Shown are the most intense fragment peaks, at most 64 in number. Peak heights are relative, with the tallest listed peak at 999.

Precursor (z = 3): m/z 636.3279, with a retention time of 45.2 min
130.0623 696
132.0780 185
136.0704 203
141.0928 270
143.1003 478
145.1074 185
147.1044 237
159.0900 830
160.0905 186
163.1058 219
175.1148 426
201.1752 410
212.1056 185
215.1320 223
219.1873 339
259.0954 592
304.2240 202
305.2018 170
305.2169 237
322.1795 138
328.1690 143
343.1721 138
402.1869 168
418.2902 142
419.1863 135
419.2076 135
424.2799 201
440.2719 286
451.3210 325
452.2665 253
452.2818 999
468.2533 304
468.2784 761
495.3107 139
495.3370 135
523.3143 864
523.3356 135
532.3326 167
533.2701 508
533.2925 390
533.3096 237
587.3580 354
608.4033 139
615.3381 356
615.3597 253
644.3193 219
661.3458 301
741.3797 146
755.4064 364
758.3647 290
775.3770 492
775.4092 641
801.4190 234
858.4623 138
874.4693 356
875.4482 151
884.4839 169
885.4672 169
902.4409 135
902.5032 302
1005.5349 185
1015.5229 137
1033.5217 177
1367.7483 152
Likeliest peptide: [+304.2054]-YFWTMVNQPNFR [near certain, 99%]
Molecular formula: C83[13C]7H127N22[15N]O21S
Explained intensity: 28%
Labelled peaks:
  159.0900 imm(W)
  468.2784 b1
  775.3770 y6
  533.2925 y4
  615.3381 b2
  874.4693 y7
  587.3580 a2
  661.3458 y5
  758.3647 y6-NH3
  305.2169 whole tag
  801.4190 b3
  644.3193 y5-NH3
  1033.5217 b5
  1015.5229 b5-H2O
  419.2076 y3-NH3

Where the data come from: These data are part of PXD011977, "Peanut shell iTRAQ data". Taxonomy: Arachis hypogaea. Sample conditions: run type: fraction series; material: shell; extract: high-pH reversed-phase peptide fraction; itraq channels: mixed treatment conditions. Digest: trypsin. Spectra from TripleTOF 5600.